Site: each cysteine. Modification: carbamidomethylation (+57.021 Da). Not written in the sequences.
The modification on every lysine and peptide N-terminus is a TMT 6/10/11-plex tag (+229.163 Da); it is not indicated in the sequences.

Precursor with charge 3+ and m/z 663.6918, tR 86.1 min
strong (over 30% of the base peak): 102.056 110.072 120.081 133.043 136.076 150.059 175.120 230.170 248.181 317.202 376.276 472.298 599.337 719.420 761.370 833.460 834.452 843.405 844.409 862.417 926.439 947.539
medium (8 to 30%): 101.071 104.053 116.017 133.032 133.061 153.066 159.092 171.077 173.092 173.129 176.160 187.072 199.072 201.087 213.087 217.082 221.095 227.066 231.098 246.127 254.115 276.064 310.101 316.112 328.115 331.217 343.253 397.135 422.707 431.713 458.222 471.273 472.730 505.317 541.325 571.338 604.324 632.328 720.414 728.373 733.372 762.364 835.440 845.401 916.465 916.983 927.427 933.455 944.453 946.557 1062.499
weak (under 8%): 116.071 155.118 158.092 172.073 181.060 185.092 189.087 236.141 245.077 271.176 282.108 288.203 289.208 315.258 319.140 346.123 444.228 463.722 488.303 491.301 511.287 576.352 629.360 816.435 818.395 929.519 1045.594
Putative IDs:
1. SPGQEDTVLNGNFIIR: 99%
Modifications: only the fixed ones; Calculated mass: 1988.0530 Da; Share of listed intensity explained: 34%; Bond coverage: 11 of 15; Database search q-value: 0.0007; Organism: Felis catus; Neutral mass: 1988.054 Da
Labelled peaks:
- Imm-Q, 101.07
- Imm-E, 102.06
- Imm-F, 120.08
- y1-NH3, 158.09
- y1, 175.12
- cleaved tag, 230.17
- y2-NH3, 271.18
- y2, 288.20
- a1, 289.21
- b1, 317.20
- int. GNF, 319.14
- int. EDT-H2O, 328.12
- int. EDT, 346.12
- b3, 471.27
- a4, 571.34
- b4, 599.34
- y6, 719.42
- b5, 728.37
- y7-NH3, 816.44
- y7, 833.46
- b6, 843.41
- b7-H2O, 926.44
- b7-NH3, 927.43
- y8-NH3, 929.52
- b7, 944.45
- y8, 946.56

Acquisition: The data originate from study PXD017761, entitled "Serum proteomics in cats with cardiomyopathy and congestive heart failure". Material from Felis catus was analysed. The study looks for serum protein biomarkers of feline primary cardiomyopathy with congestive heart failure. Serum from cats with cardiomyopathy and congestive heart failure, cats with asymptomatic cardiomyopathy and healthy cats was compared by TMT-based quantitative proteomics. Each run is a TMT sixplex pool of five samples plus a pooled internal standard. Sample conditions: material: serum. The digesting enzyme was trypsin. MS instrument: Q Exactive.